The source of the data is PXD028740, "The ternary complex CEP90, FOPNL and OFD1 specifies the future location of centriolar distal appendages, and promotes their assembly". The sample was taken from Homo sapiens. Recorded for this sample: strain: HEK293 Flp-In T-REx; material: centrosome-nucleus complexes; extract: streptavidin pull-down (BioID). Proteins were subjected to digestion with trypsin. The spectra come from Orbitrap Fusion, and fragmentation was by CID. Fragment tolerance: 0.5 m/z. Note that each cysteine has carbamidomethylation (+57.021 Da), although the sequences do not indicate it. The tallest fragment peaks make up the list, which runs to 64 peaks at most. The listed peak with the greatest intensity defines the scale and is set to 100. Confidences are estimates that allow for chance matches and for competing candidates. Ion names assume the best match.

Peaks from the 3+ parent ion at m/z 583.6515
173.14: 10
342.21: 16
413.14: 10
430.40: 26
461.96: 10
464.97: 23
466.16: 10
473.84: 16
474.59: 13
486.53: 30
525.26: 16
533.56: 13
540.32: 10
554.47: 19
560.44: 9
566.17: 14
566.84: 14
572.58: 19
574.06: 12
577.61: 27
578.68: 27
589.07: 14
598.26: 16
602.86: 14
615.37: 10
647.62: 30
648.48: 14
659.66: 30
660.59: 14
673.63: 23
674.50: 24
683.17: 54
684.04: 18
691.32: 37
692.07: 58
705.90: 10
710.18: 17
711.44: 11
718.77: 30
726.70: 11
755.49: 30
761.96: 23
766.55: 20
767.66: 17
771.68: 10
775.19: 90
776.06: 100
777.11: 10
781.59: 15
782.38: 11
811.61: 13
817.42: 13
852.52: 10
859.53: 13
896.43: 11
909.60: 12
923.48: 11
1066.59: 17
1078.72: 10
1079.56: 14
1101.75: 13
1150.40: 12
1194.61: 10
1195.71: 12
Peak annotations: [(711.44, "y6+"), (896.43, "y8+"), (1066.59, "y10+"), (1194.61, "y11+"), (598.26, "y11++"), (647.62, "y12++"), (718.77, "y14++"), (775.19, "y15++"), (683.17, "y13++ or b7+")]
Best hit: AQNAAVQAVNAHSNILK
P(correct): 0.99
Modifications: none | Elemental formula: C74H125N25O24 | Precursor error: -0.1 ppm | Intensity explained: 21% | Bond coverage: 7 of 16 | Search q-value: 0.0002 | Protein match: MICOS complex subunit MIC60 (IMMT, Q16891) | Position in protein: 241-257 | Taxon: Homo sapiens | Cleavage: one end was not made by the enzyme | Residues whose order the peaks leave open: A1-Q2, A8-V9, N10-A11, H12-K17